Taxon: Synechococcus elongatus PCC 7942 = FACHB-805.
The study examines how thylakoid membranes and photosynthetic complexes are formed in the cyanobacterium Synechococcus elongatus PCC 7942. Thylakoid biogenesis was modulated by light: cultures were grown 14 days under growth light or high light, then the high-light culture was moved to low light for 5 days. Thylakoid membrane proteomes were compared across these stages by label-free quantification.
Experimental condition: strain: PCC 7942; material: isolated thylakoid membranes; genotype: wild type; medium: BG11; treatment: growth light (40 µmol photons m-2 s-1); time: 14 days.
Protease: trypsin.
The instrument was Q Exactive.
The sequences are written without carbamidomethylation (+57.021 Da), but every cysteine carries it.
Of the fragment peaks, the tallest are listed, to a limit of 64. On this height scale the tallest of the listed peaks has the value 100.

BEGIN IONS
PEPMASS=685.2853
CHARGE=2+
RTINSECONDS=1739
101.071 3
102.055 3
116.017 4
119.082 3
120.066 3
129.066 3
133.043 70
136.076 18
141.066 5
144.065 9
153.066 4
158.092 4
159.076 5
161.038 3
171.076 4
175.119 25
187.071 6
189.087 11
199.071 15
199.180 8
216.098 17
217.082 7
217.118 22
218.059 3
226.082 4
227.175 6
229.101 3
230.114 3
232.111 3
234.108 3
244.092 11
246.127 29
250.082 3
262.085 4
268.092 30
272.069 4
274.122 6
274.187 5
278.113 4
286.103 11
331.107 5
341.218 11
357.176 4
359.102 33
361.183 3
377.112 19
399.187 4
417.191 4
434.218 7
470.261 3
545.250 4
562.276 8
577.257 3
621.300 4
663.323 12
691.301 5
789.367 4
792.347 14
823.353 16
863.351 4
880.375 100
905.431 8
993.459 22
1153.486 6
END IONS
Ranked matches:
- DTCIGCTQCVR - secure
Mods: only the fixed ones; Monoisotopic mass: 1368.5584 Da; Precursor mass error: -1.7 ppm; Backbone bonds with an ion: 9 of 10; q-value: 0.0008; Protein's organism: Synechococcus elongatus; Precursor neutral mass: 1368.556 Da
Peak labels: 101.071 imm(Q), 133.043 imm(C(cam)), 158.092 y1-17, 175.119 y1, 189.087 a2, 199.071 b2-18, 217.082 b2, 218.059 GC internal, 230.114 TQ internal, 246.127 CI-28 internal, 262.085 TC internal, 274.122 CI internal, 274.187 y2, 359.102 b3-18, 377.112 b3, 417.191 y3-17, 434.218 y3, 545.250 y4-17, 562.276 y4, 663.323 y5, 823.353 y6, 863.351 y7-17, 880.375 y7, 993.459 y8, 1153.486 y9